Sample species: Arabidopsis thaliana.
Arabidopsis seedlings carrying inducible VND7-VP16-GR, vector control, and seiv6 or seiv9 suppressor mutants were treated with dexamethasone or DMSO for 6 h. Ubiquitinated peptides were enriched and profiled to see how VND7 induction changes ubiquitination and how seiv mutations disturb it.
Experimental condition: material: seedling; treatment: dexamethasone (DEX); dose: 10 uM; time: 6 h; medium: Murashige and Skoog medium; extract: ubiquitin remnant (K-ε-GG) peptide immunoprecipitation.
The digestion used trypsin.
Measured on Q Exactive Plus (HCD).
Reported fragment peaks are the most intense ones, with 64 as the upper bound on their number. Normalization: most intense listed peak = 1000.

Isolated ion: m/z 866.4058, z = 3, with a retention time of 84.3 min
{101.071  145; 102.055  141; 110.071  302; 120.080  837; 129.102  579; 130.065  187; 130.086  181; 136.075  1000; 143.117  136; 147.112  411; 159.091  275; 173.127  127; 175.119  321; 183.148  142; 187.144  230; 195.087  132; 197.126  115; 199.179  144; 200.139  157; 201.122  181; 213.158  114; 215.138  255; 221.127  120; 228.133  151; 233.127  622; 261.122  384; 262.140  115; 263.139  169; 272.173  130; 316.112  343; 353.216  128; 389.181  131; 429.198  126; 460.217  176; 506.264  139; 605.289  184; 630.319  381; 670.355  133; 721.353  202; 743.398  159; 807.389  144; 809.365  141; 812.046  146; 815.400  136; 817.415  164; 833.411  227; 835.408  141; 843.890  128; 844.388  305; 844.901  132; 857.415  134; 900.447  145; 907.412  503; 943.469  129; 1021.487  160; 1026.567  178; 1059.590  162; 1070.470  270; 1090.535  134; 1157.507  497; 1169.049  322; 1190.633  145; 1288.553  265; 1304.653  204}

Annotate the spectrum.
* 147.112 = y1 +K
* 262.140 = y2 +D
* 506.264 = y4 +ML
* 721.353 = y6 +SQ
* 907.412 = y8 +GE
* 1070.470 = y9 +Y
* 1157.507 = y10 +S
* 1288.553 = y11 +M
* 809.365 = y13++ +SK[GG]
* 1169.049 = y19++
* 812.046 = y20+++ +P
* 261.122 = b2 +YP
* 833.411 = b7
* 129.102 = y1-H2O
* 130.086 = y1-NH3
* 815.400 = b7-H2O
* 233.127 = a2
* 389.181 = int(PYQ)
* 460.217 = int(PYQA)
* 670.355 = int(PPYQAI)
* 101.071 = imm. Q
* 102.055 = imm. E
* 120.080 = imm. F
* 136.075 = imm. Y

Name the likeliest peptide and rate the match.
  YPPYQAIFSK[GG]MSYGESQMLDK, 0.99